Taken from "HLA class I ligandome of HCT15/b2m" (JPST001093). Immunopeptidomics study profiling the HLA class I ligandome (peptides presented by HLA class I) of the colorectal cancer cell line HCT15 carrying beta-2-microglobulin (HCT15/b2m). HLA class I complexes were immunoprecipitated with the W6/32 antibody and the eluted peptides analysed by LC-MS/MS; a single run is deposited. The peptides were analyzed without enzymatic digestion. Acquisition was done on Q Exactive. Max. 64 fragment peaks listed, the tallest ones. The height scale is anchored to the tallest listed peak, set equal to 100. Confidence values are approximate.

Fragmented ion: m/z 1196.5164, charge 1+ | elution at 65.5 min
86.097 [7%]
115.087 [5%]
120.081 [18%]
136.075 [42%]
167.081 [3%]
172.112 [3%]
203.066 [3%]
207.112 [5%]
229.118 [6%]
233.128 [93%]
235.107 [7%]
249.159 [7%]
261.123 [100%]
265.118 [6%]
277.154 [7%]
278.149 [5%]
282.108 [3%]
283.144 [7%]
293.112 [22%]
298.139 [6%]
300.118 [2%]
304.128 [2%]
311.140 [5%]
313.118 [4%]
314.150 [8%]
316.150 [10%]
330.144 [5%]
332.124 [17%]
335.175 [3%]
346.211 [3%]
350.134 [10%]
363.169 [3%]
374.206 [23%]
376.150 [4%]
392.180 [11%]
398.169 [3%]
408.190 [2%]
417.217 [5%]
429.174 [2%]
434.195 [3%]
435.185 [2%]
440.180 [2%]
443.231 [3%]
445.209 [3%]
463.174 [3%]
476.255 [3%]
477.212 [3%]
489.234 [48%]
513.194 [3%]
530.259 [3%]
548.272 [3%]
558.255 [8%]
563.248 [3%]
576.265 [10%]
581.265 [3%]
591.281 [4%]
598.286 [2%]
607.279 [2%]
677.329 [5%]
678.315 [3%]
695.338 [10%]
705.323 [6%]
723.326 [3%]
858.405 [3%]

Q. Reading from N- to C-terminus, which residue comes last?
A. Tyrosine, i.e. Y.

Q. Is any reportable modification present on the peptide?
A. Negative.

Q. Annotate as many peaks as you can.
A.
261.123  b2 +PY
374.206  b3 +L
489.234  b4 +D
576.265  b5 +S
723.326  b6 +F
293.112  y2-H2O
558.255  b5-H2O
705.323  b6-H2O
233.128  a2
346.211  a3
548.272  a5
695.338  a6
203.066  DS internal
207.112  SF-CO internal
229.118  LD internal
235.107  SF internal
249.159  YL-CO internal
277.154  YL internal
283.144  FY-CO internal
298.139  LDS-H2O internal
311.140  FY internal
316.150  LDS internal
332.124  DSF-H2O internal
350.134  DSF internal
392.180  YLD internal
398.169  SFY internal
440.180  FYE internal
513.194  DSFY internal
86.097  imm L/I
120.081  imm F
136.075  imm Y

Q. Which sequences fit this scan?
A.
* PYLDSFYEY (0.98)

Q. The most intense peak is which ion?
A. The identity of the m/z 261.123 peak is b2: the first 2 residues (PY), charge 1+.

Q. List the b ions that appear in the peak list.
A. b2, b3, b4, b5 and b6.

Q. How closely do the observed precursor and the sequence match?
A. Computed m/z 1196.5146, giving +1.5 ppm error.